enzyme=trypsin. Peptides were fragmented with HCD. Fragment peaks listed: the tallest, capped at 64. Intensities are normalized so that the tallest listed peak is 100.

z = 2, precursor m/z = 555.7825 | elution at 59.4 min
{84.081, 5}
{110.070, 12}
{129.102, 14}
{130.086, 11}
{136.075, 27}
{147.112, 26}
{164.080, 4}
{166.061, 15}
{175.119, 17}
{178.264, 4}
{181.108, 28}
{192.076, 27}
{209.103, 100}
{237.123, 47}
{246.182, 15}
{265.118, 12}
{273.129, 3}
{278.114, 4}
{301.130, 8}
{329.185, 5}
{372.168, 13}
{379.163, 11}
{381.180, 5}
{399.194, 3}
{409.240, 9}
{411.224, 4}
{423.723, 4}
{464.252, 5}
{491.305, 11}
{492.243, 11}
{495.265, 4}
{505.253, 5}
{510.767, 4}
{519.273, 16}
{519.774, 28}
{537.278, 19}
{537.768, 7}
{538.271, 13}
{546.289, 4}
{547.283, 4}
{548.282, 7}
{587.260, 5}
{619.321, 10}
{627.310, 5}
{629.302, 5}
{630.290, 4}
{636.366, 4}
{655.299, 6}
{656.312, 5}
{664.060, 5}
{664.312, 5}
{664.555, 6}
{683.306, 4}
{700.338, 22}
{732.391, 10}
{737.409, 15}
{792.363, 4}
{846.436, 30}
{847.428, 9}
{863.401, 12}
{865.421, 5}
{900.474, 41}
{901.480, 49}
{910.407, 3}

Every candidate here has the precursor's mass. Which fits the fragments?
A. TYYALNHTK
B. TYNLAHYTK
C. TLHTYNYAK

TYNLAHYTK, choice B. b and y ions matched in the spectrum: 6 for A, 13 for B and 3 for C.

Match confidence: 99%
Marked peaks: {"147.11": "y1+", "411.22": "y3+", "548.28": "y4+", "619.32": "y5+", "732.39": "y6+", "846.44": "y7+", "423.72": "y7++", "505.25": "y8++", "265.12": "b2+", "379.16": "b3+", "492.24": "b4+", "700.34": "b6+", "863.40": "b7+", "129.10": "y1-H2O+", "130.09": "y1-NH3+", "683.31": "b6-NH3+", "237.12": "a2+", "464.25": "a4+", "372.17": "internal AHY", "84.08": "imm K-NH3", "110.07": "imm H", "136.08": "imm Y"}